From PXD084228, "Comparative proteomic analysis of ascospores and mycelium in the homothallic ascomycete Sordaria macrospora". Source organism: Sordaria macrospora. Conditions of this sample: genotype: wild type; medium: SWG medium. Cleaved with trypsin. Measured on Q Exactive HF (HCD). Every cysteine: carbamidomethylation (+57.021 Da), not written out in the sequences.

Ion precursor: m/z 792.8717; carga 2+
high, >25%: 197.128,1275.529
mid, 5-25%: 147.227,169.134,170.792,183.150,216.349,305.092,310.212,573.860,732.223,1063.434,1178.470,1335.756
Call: VPLPDGDDETLEER, 90%
Precursor mass error: -1.7 ppm; Bond coverage: 4 of 13; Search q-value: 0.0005; Protein match: Uncharacterized protein (SMACR_06298, A0A8S9A2Y9); Measured neutral mass: 1583.729 Da; Order taken from the database: V1-P2, G6-R14
Interpreted peaks:
1063.43	y9
1178.47	y10
1275.53	y11
197.13	b2
310.21	b3
169.13	a2